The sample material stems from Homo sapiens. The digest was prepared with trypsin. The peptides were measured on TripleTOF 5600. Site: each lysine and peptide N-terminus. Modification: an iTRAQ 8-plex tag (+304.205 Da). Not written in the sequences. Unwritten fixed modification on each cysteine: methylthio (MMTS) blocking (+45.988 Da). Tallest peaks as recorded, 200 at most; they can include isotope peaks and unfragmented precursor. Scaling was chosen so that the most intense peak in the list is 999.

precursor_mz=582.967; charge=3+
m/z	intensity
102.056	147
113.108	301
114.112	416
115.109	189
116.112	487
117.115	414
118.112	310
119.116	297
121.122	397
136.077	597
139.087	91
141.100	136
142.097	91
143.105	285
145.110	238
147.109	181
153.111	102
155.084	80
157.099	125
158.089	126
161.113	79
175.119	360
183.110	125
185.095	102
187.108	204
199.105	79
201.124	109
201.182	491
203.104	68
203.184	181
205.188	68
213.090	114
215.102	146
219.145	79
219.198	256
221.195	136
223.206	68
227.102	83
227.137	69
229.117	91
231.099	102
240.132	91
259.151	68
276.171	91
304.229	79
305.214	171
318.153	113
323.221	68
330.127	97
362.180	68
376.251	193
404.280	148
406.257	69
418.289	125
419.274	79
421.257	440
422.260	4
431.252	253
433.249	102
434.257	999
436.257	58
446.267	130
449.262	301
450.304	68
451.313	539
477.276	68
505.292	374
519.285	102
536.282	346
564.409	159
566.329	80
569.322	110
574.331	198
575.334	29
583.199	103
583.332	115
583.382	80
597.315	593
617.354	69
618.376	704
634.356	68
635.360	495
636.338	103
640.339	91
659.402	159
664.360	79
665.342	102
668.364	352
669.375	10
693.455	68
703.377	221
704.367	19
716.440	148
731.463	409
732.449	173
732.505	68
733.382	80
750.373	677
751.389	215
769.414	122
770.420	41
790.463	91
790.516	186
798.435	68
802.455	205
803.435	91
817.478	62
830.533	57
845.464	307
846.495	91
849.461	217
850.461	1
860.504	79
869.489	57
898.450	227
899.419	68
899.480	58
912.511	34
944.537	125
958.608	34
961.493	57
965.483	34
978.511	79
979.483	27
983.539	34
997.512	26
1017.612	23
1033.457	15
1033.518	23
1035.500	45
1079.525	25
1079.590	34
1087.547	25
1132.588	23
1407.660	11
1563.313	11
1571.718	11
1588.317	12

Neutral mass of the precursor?
1745.879 Da, from (m/z − 1.00728) × 3.

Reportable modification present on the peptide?
Nope.

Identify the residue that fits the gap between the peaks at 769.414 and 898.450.
gap=129.036; residue=glutamate (E); residue mass=129.043

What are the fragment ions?
ion	m/z
y1	175.119
y3	421.257
y4	536.282
y5	635.360
y6	750.373
y7	849.461
y8	978.511
y9	1079.525
b1	434.257
b2	597.315
b3	668.364
b4	769.414
b5	898.450
b6	997.512
y5-H2O	617.354
y10-H2O	1132.588
b4-H2O	751.389
a1	406.257
a2	569.322
immonium E	102.056
immonium Y	136.077
cleaved tag	305.214
tag reporter	113.108
tag reporter	114.112
tag reporter	115.109
tag reporter	116.112
tag reporter	117.115
tag reporter	118.112
tag reporter	119.116
tag reporter	121.122
y3 iso1	422.260
b4 iso1	770.420
y7 iso1	850.461

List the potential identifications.
EYATEVDVDFVR
Assignment confidence: almost certain
Other candidates: nothing close

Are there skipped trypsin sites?
Missed cleavages: none.

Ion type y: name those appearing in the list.
y1, y3, y4, y5, y6, y7, y8 and y9.